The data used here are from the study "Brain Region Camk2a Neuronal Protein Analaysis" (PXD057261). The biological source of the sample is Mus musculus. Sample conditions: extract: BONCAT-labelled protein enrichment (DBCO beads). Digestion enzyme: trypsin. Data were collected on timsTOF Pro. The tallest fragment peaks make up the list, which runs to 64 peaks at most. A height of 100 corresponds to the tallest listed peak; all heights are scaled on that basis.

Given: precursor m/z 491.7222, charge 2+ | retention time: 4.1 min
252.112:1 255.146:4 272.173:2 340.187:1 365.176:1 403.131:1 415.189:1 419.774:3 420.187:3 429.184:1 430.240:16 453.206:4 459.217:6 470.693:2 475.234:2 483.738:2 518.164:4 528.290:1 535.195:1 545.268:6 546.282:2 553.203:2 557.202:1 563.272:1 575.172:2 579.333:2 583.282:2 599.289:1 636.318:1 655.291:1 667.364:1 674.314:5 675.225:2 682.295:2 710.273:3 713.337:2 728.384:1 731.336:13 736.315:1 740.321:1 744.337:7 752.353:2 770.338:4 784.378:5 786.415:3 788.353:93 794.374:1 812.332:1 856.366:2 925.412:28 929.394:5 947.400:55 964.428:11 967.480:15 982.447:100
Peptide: GHGGEDGTPR (99%)
Modifications: none | Calculated monoisotopic mass: 981.4264 Da | Bond coverage: 7 of 9 | From protein: Ceramide synthase (Tlcd3b, Q7TNV1) | Protein positions: 104-113 | Organism: Mus musculus
Fragment matches:
272.173: y(2)
430.240: y(4)
545.268: y(5)
674.314: y(6)
731.336: y(7)
788.353: y(8)
925.412: y(9)
252.112: b(3)
553.203: b(6)
255.146: y(2)-NH3
770.338: y(8)-H2O
535.195: b(6)-H2O